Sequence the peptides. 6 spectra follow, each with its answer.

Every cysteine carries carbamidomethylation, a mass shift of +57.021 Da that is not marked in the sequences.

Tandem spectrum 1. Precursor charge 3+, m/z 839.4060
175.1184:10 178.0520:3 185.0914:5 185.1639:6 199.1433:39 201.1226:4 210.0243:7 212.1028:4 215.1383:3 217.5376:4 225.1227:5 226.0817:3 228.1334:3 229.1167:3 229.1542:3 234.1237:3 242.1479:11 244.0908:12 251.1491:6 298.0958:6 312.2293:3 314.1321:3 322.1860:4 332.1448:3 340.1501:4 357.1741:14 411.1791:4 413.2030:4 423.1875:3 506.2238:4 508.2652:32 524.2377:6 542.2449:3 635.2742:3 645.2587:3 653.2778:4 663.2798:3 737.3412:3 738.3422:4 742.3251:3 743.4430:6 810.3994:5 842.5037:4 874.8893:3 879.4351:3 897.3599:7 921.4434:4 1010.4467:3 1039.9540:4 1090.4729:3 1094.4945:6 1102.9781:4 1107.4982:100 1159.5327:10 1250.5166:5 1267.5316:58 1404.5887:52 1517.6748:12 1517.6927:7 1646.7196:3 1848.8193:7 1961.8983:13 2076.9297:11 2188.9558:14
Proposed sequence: VVIQDLTTELHCPLCNDWFR
ID confidence: near certain
Other candidates: none
Formula: C111H170N30O33S2
Mass error: -1.0 ppm
Backbone bonds with an ion: 16 of 19
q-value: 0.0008
Species: Mus musculus
Peak identities:
175.12,y1
199.14,b2
201.12,int DL-CO
215.14,int LT
229.12,int DL
242.15,int IQ
244.09,int QD
251.15,int LH
298.10,int HC
312.23,b3
314.13,int TTE-H2O
322.19,y2
332.14,int TTE
357.17,int IQD
411.18,int LHC
508.27,y3
737.34,y5
897.36,y6
1010.45,y7
1090.47,y8-NH3
1107.50,y8
1159.53,y18++
1250.52,y9-NH3
1267.53,y9
1404.59,y10
1517.67,y11
1646.72,y12
1848.82,y14
1961.90,y15
2076.93,y16

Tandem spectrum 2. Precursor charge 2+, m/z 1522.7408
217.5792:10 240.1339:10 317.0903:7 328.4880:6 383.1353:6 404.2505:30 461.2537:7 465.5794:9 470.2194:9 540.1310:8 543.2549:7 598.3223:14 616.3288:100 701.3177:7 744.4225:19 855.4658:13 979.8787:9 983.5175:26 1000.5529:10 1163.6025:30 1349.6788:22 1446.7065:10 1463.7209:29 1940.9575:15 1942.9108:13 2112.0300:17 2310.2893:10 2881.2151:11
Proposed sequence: VTISCSASQGISNYLNWYQQKPDGTVK
ID confidence: very likely
Other candidates: none
Formula: C133H206N36O44S
Mass error: -1.3 ppm
Backbone bonds with an ion: 8 of 26
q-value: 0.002
Peak identities:
404.25,y4
543.25,b5-H2O
598.32,y6-H2O
616.33,y6
701.32,b7-H2O
744.42,y7
855.47,y8-NH3
983.52,y9-NH3
1000.55,y9
1163.60,y10
1349.68,y11
1446.71,y12-NH3
1463.72,y12
1940.96,y16

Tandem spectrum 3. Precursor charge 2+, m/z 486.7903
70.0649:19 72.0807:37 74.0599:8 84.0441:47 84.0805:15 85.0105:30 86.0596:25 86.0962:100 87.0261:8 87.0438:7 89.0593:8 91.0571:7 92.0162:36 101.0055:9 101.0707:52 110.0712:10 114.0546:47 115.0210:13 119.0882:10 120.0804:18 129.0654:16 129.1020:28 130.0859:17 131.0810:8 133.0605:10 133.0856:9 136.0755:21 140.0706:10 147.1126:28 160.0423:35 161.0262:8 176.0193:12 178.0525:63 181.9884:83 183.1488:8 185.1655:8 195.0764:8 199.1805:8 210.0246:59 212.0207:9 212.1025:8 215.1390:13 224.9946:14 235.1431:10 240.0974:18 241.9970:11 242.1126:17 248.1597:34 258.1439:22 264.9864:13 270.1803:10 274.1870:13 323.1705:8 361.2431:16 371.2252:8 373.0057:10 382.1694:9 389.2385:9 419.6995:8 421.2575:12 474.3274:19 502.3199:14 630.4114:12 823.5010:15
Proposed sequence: (ac)-AQTGVLLTK
ID confidence: near certain
Other candidates: none
Formula: C43H77N11O14
Mass error: +0.9 ppm
Backbone bonds with an ion: 7 of 8
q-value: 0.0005
Species: Mus musculus
Peak identities:
72.08,imm(V)
74.06,imm(T)
84.04,imm(Q-NH3)
84.08,imm(K-NH3)
86.06,a1
86.10,imm(L/I)
101.07,imm(Q)
114.05,b1
129.10,y1-H2O
130.09,y1-NH3
147.11,y1
242.11,b2
248.16,y2
258.14,int TGV
270.18,int GVL
361.24,y3
371.23,int TGVL
382.17,b4-H2O
421.26,y8-H2O++
474.33,y4
630.41,y6

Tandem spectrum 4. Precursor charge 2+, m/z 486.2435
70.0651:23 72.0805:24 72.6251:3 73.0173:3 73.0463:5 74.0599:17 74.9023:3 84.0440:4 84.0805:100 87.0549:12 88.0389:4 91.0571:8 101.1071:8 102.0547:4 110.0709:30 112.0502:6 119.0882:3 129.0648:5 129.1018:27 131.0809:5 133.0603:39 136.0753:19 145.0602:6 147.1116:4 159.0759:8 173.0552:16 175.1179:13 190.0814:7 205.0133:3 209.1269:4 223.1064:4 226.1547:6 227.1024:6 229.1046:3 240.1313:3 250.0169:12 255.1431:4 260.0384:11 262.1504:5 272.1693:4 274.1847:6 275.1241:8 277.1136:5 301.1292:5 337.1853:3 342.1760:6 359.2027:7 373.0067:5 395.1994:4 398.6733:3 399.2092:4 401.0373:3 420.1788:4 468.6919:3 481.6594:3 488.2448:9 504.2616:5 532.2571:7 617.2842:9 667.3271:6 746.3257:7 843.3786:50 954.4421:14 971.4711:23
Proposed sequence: KPEEESPR
ID confidence: near certain
Other candidates: none
Formula: C40H66N12O16
Mass error: +0.5 ppm
Backbone bonds with an ion: 7 of 7
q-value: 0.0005
Species: Mus musculus
Peak identities:
70.07,imm(P)
84.04,imm(E-H2O)
84.08,imm(K-NH3)
101.11,a1
102.05,imm(E)
175.12,y1
209.13,b2-NH3
226.15,b2
255.14,y2-NH3
272.17,y2
337.19,b3-H2O
342.18,y3-NH3
359.20,y3
488.24,y4
617.28,y5
746.33,y6
843.38,y7
971.47,p

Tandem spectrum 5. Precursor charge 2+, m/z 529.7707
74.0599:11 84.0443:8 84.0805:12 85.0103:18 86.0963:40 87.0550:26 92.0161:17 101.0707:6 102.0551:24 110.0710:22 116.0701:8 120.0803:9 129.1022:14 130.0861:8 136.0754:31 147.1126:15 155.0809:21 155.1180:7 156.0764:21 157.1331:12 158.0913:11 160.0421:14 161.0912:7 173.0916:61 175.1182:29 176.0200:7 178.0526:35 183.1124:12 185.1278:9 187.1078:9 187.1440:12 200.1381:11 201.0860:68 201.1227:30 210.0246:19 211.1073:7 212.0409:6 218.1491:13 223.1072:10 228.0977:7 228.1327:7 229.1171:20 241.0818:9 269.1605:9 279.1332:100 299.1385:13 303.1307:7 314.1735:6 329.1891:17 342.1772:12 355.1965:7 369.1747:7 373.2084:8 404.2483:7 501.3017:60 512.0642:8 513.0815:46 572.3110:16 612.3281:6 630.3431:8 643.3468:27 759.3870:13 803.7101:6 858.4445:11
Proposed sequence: AEVEEPGSLK
ID confidence: near certain
Other candidates: none
Formula: C45H75N11O18
Mass error: -2.2 ppm
Backbone bonds with an ion: 6 of 9
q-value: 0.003
Species: Mus musculus
Peak identities:
84.04,imm(E-H2O)
84.08,imm(K-NH3)
86.10,imm(L/I)
102.06,imm(E)
129.10,y1-H2O
130.09,y1-NH3
147.11,y1
173.09,a2
201.09,b2
355.20,int PGSL
404.25,y4
501.30,y5
612.33,y6-H2O
630.34,y6
759.39,y7

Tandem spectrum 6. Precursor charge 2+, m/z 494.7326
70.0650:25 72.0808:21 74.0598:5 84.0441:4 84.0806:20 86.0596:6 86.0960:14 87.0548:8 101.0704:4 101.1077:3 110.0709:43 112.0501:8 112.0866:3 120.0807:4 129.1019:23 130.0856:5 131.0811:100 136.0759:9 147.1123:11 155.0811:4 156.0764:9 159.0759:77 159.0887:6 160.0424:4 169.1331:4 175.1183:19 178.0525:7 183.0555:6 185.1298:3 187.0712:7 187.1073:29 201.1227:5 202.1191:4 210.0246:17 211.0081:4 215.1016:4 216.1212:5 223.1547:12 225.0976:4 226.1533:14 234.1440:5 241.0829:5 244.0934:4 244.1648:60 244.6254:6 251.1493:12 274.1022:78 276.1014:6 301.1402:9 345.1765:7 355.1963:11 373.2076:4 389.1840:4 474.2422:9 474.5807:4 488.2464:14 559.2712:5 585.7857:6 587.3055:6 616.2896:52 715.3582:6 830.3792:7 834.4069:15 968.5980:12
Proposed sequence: SADVGGEEPK
ID confidence: near certain
Other candidates: none
Formula: C40H65N11O18
Mass error: -0.3 ppm
Backbone bonds with an ion: 7 of 9
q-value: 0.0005
Species: Mus musculus
Peak identities:
70.07,imm(P)
72.08,imm(V)
84.04,imm(E-H2O)
84.08,imm(K-NH3)
101.11,imm(K)
129.10,y1-H2O
130.09,y1-NH3
131.08,a2
147.11,y1
159.08,b2
187.07,int AD
187.11,int DV-CO
215.10,int DV
226.15,y2-H2O
244.09,int GGE
244.16,y2
274.10,b3
355.20,y3-H2O
373.21,y3
559.27,y5
616.29,y6
715.36,y7
830.38,y8

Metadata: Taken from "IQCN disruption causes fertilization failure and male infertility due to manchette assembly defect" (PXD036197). The sample derives from Mus musculus. enzyme=trypsin. Mass spectrometer used: Q Exactive HF. Where isotope peaks gave a fragment's charge, it was converted to its singly charged m/z.